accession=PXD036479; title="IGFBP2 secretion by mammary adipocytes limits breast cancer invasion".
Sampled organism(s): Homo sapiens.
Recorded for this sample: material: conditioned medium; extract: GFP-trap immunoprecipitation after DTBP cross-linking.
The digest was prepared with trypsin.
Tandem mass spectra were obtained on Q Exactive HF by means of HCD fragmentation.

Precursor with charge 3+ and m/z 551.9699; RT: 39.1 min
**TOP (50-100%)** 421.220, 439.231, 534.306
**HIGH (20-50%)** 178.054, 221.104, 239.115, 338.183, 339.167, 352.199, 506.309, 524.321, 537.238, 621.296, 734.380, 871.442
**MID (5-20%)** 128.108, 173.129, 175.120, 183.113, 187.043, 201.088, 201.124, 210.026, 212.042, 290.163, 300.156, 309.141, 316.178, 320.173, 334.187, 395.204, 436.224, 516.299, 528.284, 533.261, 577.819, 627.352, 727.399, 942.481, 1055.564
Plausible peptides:
1) VTAEVVLAHLGGGSTSR: firm
Modified residues: none
Chemical formula: C70H120N22O24
Error: +2.0 ppm
Species: Homo sapiens
Identified fragments:
621.296 y7
871.442 y9
734.380 y8
173.129 a2
942.481 y10
201.124 b2
1055.564 y11
183.113 b2-H2O
436.224 y9²⁺
627.352 y13²⁺
727.399 y15²⁺
577.819 y12²⁺
300.156 int. AEV
528.284 y11²⁺
175.120 y1